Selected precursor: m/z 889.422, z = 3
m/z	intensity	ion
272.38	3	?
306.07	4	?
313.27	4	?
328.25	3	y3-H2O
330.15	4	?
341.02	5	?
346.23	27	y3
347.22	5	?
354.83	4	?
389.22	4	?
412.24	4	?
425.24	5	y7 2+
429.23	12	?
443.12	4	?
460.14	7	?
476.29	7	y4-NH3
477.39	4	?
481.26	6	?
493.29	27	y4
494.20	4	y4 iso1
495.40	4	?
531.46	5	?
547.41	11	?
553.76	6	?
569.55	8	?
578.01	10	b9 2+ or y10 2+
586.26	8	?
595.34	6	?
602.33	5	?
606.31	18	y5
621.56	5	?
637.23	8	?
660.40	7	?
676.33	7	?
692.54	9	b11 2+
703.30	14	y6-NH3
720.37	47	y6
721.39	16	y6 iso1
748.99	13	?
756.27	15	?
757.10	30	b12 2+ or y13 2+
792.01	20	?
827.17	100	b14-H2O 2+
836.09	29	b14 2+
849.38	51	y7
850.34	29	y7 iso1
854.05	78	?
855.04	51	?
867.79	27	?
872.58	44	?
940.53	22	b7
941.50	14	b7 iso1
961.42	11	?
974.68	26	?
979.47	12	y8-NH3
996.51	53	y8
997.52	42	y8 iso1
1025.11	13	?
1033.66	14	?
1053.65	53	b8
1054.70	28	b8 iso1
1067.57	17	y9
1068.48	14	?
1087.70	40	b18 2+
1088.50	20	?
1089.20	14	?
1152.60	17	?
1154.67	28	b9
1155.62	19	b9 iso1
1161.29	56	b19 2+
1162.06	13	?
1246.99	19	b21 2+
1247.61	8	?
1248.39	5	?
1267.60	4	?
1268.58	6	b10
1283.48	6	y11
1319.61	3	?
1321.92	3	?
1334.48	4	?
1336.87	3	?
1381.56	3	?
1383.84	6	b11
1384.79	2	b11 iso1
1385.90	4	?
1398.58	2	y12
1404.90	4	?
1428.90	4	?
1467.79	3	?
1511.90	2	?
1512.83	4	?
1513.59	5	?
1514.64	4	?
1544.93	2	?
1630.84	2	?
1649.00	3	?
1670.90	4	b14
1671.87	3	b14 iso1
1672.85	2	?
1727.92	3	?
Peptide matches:
1) [Carbamidomethyl]-YIHLNELLTNDESAFENLM[Oxidation]GNR (confidence 25%)
2) YIH[Carbamidomethyl]LNELLTNDESAFENLM[Oxidation]GNR (confidence 25%)
3) YIHLNE[Carbamidomethyl]LLTNDESAFENLM[Oxidation]GNR (confidence 20%)
4) another sequence or form (confidence 30%)
The fragments leave the site open.
Measured neutral mass: 2665.244 Da

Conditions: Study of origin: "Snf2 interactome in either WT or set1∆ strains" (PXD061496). The analysed material came from Saccharomyces cerevisiae. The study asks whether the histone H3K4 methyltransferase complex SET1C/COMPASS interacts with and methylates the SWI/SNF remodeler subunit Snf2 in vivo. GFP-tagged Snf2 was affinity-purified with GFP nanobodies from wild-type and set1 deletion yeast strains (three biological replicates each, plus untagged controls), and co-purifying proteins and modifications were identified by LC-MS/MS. Conditions of this sample: material: Snf2-GFP affinity purification; extract: GFP nanobody pull-down, in-gel trypsin digest. Enzyme: trypsin. Acquired on Orbitrap Fusion. The fragment scans are low resolution (about ±0.5 m/z).